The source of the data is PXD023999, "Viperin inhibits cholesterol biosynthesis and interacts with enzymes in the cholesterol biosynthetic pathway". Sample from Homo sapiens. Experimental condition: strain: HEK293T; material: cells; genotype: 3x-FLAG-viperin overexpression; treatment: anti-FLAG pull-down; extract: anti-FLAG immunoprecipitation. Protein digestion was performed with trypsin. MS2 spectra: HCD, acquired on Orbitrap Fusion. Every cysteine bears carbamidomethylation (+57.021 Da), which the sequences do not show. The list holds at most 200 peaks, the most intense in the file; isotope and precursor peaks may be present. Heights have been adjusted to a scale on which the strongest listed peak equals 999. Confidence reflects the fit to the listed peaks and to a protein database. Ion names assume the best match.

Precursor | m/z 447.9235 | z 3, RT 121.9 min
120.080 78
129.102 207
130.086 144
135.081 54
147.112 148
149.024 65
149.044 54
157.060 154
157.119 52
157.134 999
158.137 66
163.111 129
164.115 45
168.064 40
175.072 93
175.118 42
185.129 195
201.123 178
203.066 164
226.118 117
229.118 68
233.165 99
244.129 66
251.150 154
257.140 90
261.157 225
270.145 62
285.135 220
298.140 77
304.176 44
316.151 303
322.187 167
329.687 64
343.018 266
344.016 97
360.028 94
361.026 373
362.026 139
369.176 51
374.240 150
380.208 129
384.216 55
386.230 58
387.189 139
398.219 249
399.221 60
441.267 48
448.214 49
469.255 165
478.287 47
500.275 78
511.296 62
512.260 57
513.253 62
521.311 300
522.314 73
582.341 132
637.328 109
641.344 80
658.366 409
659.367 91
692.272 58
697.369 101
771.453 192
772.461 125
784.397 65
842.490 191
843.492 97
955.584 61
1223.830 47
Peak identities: 120.080 = immonium F, 129.102 = y_1-H2O, 130.086 = y_1-NH3, 147.112 = y_1, 157.134 = a_2, 158.137 = a_2 isotope, 175.072 = internal SD-CO, 185.129 = b_2, 201.123 = internal LS, 203.066 = internal SD, 229.118 = internal DL, 244.129 = y_2-NH3, 251.150 = internal LH, 257.140 = internal HF-CO, 261.157 = y_2, 285.135 = internal HF, 298.140 = internal LSD-H2O, 316.151 = internal LSD, 322.187 = internal ALH, 329.687 = y_5++, 369.176 = b_4-H2O, 374.240 = y_3, 386.230 = y_6++, 387.189 = b_4, 398.219 = internal LHF, 399.221 = internal LHF isotope, 469.255 = internal ALHF, 478.287 = y_8++, 500.275 = b_5, 512.260 = internal HFLN, 521.311 = y_4, 522.314 = y_4 isotope, 641.344 = y_5-NH3, 658.366 = y_5, 659.367 = y_5 isotope, 771.453 = y_6, 772.461 = y_6 isotope, 842.490 = y_7, 843.492 = y_7 isotope, 955.584 = y_8
Possible peptides:
1. ALSDLALHFLNK, 99%
Formula: C62H100N16O17 | Intensity explained: 69% | Protein match: T-complex protein 1 subunit delta (CCT4, P50991) | Residues: 308-319 | Organism: Homo sapiens | Order taken from the database: A1-L2, S3-D4